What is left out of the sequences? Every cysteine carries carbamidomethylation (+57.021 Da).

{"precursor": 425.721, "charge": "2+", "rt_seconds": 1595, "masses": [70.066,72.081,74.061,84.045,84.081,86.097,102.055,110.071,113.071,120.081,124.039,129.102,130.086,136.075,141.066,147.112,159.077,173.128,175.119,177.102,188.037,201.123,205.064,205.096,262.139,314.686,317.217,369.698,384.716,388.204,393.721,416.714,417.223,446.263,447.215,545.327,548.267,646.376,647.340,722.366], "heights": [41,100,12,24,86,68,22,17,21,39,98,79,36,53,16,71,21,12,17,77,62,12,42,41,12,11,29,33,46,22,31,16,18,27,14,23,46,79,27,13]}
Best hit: GM(ox)TVEGLK
Conf.: 99%
Competing matches: none close
Modifications: oxidation on M2
Calculated mass: 849.4266 Da
Matched intensity: 52%
Backbone bonds with an ion: 5 of 7
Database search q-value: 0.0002
Protein match: Bifunctional glutamate/proline--tRNA ligase (EPRS1, P07814)
Organism: Homo sapiens
Order not shown by the fragments: G1-M2, G6-L7
Marked peaks: {"y1": 147.11, "y3": 317.22, "y4": 446.26, "y5": 545.33, "y6": 646.38, "b2": 205.06, "y1-18": 129.10, "y1-17": 130.09, "y6-18^2": 314.69, "y7-18^2": 388.20, "b2-64": 141.07, "parent-64^2": 393.72, "parent-18^2": 416.71, "immonium V": 72.08, "immonium T": 74.06, "immonium E-18": 84.05, "immonium K-17": 84.08, "immonium L/I": 86.10, "immonium E": 102.06}

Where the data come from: organism=Homo sapiens. The sample: strain: M9-ENL1; material: cell lysate; extract: neutravidin pull-down with biotinylated micheliolide probe. Digestion of the proteins employed trypsin. The instrument was Q Exactive Plus, and the fragmentation method was HCD.